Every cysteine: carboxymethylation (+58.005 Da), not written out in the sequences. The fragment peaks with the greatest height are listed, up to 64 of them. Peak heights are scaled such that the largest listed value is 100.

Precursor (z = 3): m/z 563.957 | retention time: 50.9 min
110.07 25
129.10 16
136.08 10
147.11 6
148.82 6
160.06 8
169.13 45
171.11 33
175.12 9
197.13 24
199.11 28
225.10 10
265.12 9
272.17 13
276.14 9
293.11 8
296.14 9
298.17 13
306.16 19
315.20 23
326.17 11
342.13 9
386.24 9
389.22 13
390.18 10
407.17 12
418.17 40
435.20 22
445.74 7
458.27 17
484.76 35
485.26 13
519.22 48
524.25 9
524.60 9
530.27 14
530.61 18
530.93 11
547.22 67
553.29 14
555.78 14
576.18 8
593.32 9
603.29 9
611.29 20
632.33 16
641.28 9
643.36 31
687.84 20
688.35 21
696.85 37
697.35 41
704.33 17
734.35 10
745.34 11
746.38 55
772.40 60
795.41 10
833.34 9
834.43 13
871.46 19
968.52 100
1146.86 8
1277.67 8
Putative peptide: TPVEASHPVENASVPR
Chance of being right: 99%
Modifications: none; Chemical formula: C72H116N22O25; Monoisotopic mass: 1688.8482 Da; Intensity explained: 55%; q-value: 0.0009; Organism: Homo sapiens
Peak labels: 110.07 = imm(H); 169.13 = PV-CO internal; 171.11 = a2; 175.12 = y1; 197.13 = PV internal; 199.11 = b2; 225.10 = SH internal; 272.17 = y2; 298.17 = b3; 326.17 = PVE internal; 458.27 = y4; 484.76 = y9++; 553.29 = y10++; 632.33 = y12++; 643.36 = y6; 687.84 = y13-H2O++; 688.35 = y13-NH3++; 696.85 = y13++; 697.35 = y13++ M+1; 704.33 = b7-H2O; 746.38 = y14++; 772.40 = y7; 871.46 = y8; 968.52 = y9

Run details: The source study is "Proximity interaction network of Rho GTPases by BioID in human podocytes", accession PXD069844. The specimen is from Homo sapiens. Sample details: material: immortalized podocytes, streptavidin pulldown. The proteins were cleaved with trypsin. Note that the instrument was Orbitrap Fusion.